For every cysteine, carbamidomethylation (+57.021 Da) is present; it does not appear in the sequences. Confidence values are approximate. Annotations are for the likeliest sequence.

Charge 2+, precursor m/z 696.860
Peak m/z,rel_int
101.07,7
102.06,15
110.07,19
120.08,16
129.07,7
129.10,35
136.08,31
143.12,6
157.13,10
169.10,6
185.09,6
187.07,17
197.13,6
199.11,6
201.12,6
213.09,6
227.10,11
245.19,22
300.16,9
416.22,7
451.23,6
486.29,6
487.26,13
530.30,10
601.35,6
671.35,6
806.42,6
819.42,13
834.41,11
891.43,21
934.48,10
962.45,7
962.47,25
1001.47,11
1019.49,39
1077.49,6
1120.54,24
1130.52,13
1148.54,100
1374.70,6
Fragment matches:
245.19 y2
416.22 b4
487.26 b5
671.35 b7
834.41 b8
891.43 b9
962.47 b10
1019.49 b11
1148.54 b12
1001.47 b11-H2O
1130.52 b12-H2O
806.42 a8
934.48 a10
1120.54 a12
101.07 internal GA-CO
129.07 internal GA
169.10 internal AP
185.09 internal PS
187.07 internal GE
300.16 internal GEL
102.06 imm E
136.08 imm Y
Plausible peptides:
  GTTRAPSYGAGELL (confident)
Molecular formula: C60H97N17O21
Intensity explained: 69%
Bonds covered: 8 of 13
Precursor neutral mass: 1391.705 Da

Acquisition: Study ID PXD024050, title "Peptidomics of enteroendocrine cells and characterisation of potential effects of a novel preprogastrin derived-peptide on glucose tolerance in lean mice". The sample was sourced from Mus musculus. These are peptides measured without any protease digest. Instrument: Q Exactive.